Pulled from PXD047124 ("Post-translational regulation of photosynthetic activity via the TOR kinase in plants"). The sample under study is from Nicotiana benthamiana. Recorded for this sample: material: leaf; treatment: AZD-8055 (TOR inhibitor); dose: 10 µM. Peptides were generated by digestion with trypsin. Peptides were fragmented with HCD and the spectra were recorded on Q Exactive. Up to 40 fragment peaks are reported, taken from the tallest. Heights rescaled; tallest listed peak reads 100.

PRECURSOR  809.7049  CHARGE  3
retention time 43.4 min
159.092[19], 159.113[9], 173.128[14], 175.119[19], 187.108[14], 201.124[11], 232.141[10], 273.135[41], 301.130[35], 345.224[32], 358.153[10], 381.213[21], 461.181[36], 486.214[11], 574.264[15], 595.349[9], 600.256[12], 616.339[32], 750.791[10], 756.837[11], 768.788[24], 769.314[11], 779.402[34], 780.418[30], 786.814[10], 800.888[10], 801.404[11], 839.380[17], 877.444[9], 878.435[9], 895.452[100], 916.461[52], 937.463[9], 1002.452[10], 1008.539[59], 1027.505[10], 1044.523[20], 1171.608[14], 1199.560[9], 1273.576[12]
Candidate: NWGQNWQNNNYLN[Deamidated]GQTLSFK 0.98
PTMs: deamidation on N13 | Formula: C108H151N31O34 | Calculated mass: 2426.1040 Da | Precursor mass error: -4.6 ppm | Explained intensity: 50% | Order not fixed by the main ion series: N1-W2, W6-N10, G14-Q15, T16-L17, S18-K20
What each peak is: imm(W) at 159.09 | int(LS-28) at 173.13 | int(LS) at 201.12 | a2 at 273.14 | b2 at 301.13 | b3 at 358.15 | y3 at 381.21 | b4 at 486.21 | y5 at 595.35 | b5 at 600.26 | b6-17 at 769.31 | y7 at 780.42 | y8-18 at 877.44 | y8-17 at 878.44 | y8 at 895.45 | y9 at 1008.54 | y10 at 1171.61